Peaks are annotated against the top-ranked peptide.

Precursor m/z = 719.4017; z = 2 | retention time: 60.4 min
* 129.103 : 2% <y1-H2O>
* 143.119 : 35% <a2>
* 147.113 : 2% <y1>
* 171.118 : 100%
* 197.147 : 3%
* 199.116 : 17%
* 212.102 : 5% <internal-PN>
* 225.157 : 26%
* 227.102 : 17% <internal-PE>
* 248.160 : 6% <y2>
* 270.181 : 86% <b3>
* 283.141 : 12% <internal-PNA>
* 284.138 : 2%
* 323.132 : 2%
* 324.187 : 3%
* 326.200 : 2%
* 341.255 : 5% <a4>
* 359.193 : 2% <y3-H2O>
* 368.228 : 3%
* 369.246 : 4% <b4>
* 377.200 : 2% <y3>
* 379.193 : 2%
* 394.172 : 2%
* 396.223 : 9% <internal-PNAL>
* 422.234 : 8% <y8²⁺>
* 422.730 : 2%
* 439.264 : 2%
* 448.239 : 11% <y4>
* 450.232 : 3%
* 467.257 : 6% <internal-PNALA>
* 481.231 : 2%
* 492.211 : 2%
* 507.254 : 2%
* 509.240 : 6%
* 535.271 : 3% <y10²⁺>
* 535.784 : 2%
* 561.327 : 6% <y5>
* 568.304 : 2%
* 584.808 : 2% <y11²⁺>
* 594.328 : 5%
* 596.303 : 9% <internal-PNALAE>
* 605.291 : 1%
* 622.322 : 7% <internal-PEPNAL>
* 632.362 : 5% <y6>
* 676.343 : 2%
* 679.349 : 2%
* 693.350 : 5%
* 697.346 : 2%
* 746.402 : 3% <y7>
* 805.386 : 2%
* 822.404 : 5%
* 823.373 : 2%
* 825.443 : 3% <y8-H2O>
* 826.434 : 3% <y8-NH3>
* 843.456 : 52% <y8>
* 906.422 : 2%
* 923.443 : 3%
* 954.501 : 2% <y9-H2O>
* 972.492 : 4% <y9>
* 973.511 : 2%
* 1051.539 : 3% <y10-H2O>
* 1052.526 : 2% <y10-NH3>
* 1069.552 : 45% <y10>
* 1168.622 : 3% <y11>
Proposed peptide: AVVVPEPNALAETK
Match probability: 99%
Other candidates: -
Molecular formula: C64H108N16O21
Calculated monoisotopic mass: 1436.7875 Da
Mass error: +0.9 ppm
Matched intensity: 63%
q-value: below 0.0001
From protein: Pneumococcal surface protein A (pspA, A0A0H2UMZ8)
Location: 156-169
Precursor neutral mass: 1436.789 Da
Residues the ladder does not order: A1-V3

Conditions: Species listed for the study: Streptococcus pneumoniae TIGR4 and Streptococcus pneumoniae D39. The digestion used trypsin. The mass spectrometer was Q Exactive HF.